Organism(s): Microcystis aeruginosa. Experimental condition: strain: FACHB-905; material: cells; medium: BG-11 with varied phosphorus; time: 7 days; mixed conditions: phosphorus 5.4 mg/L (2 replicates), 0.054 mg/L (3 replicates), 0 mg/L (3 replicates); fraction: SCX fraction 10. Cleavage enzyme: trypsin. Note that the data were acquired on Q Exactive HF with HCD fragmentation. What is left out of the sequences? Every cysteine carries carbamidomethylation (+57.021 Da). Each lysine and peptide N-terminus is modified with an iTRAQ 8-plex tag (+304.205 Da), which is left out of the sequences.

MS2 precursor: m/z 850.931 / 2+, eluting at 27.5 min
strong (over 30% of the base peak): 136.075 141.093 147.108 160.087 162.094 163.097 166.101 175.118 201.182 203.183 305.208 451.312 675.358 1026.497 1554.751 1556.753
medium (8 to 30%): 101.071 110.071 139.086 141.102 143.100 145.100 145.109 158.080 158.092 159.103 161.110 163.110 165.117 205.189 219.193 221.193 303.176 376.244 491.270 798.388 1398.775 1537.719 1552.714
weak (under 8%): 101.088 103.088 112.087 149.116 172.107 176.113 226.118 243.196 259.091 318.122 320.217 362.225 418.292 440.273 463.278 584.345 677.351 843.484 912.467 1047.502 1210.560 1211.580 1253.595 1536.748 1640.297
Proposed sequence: GEYSGLDVQICR
How sure: 90%
Elemental formula: C65[13C]7H117N20[15N]O24S | Calculated mass: 1699.8506 Da | Explained intensity: 24% | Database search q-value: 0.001 | Organism: Microcystis aeruginosa | Precursor neutral mass: 1699.847 Da
Fragment annotation: 175.118 y1; 675.358 y5; 1047.502 y9; 362.225 b1; 491.270 b2; 798.388 b5; 1026.497 b7; 158.092 y1-NH3; 318.122 y2-NH3; 463.278 a2; 101.071 immonium Q; 112.087 immonium R-NH3; 136.075 immonium Y; 305.208 tag ion